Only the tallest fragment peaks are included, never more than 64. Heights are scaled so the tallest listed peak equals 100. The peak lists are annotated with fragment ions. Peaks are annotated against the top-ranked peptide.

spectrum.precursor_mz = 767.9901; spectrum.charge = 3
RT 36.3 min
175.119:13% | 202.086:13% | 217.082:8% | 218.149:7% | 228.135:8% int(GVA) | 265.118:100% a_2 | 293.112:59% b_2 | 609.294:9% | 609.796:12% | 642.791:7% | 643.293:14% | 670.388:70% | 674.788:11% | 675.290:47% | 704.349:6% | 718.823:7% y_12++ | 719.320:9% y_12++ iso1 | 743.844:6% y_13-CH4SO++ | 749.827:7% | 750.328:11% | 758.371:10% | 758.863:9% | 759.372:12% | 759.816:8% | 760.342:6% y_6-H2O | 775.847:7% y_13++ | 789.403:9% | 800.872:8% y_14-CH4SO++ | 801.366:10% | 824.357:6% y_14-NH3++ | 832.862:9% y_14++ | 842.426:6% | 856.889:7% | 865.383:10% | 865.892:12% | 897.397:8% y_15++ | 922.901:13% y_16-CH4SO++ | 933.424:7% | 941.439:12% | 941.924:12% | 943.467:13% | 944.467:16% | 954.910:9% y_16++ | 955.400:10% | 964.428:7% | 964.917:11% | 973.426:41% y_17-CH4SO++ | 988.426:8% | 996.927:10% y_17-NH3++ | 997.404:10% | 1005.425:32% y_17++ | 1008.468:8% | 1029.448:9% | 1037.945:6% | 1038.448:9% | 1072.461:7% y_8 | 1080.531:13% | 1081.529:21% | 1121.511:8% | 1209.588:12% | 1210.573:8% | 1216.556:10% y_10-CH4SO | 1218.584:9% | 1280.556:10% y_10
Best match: YETDENNGVAHFM[Oxidation]EHM[Oxidation]AFK 0.90
Modified residues: oxidation on M13 and oxidation on M16
Calculated mass: 2300.9467 Da
Precursor mass error: +0.8 ppm
Backbone bonds with an ion: 8 of 18
Order taken from the database: Y1-E2, G8-V9, A10-H11, F12-K19

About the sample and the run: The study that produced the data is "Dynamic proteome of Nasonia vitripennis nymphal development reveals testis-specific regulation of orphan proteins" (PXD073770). Species: Nasonia vitripennis. The digestion used trypsin. Which instrument? Q Exactive HF.